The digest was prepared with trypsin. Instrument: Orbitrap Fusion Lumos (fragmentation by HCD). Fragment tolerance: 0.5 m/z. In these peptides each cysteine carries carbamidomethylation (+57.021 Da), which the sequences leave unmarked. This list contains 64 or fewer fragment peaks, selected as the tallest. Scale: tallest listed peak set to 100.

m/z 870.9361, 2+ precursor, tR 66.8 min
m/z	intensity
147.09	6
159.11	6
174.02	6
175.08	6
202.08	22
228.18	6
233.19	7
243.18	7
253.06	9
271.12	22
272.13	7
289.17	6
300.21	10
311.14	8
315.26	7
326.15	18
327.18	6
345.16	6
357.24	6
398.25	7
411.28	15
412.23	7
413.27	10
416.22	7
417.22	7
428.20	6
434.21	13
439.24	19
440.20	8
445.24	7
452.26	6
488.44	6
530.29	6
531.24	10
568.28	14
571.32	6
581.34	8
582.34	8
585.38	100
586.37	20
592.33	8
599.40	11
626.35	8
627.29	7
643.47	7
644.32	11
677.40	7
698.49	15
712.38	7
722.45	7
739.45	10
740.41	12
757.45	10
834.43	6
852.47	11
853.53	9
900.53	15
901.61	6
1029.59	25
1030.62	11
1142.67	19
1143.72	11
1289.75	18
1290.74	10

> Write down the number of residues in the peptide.
14 residues in total.

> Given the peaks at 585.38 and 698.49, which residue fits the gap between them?
Gap 113.11: leucine or isoleucine (L/I), residue mass 113.08.

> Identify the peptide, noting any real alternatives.
NSSYFIEW[+15.9949]IPNNIK 90%

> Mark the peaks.
y1: 147.09
a2: 174.02
b2: 202.08
y2-NH3: 243.18
b3-H2O: 271.12
b3: 289.17
y3-NH3: 357.24
b4-H2O: 434.21
b4: 452.26
y4: 488.44
y5-NH3: 568.28
a5: 571.32
b5-H2O: 581.34
b5-NH3: 582.34
y5: 585.38
y5 M+1: 586.37
b5: 599.40
y6: 698.49
b6: 712.38
y7: 900.53
y7 M+1: 901.61
y8: 1029.59
y8 M+1: 1030.62
y9: 1142.67
y9 M+1: 1143.72
y10: 1289.75
y10 M+1: 1290.74